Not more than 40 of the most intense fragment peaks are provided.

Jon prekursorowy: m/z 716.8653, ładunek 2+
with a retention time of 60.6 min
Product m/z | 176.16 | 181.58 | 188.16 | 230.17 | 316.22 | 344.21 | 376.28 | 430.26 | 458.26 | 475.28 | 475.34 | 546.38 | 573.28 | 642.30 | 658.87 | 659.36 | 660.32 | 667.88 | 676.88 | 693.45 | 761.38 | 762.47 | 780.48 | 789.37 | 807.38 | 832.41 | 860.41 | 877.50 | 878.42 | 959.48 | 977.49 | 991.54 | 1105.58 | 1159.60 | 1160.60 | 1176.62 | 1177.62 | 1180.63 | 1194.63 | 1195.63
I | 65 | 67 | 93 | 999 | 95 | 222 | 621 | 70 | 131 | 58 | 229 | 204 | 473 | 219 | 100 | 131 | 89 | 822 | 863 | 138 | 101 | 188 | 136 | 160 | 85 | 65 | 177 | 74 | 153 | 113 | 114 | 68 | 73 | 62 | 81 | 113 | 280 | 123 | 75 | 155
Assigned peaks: [(376.28, "y1 +K[TMT6plex]"), (475.34, "y2 +V"), (546.38, "y3 +A"), (693.45, "y4 +F"), (344.21, "b1 +[TMT6plex]-N"), (458.26, "b2 +N"), (573.28, "b3 +D"), (762.47, "y5-98"), (877.50, "y6-98"), (991.54, "y7-98"), (642.30, "b4-98"), (789.37, "b5-98"), (860.41, "b6-98"), (959.48, "b7-98"), (316.22, "a1"), (430.26, "a2"), (667.88, "prec-98^2+"), (230.17, "cleaved tag")]
Peptide call: [TMT6plex]-NNDS[Phospho]FAVK[TMT6plex]
Confidence in the match: 99%
Precursor error: -0.3 ppm; Protein: HECT-type E3 ubiquitin transferase (PF3D7_0826100, Q8IB94); Position in protein: 5657-5664; Species: Plasmodium falciparum; Neutral mass: 1431.716 Da

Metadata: The sample was taken from Plasmodium falciparum 3D7. Conditions of this sample: strain: 3D7 DiCre PP7-HA:loxP; material: schizonts (saponin-lysed parasite pellet); medium: RPMI 1640 with Albumax II in human erythrocytes; extract: SMOAC phosphopeptide enrichment, basic reversed-phase fractionation; tmt channels: vehicle (DMSO) vs rapamycin-induced PP7 disruption, 5 each; fraction: fraction 4. The digestion used trypsin. Instrument: Orbitrap Eclipse, HCD.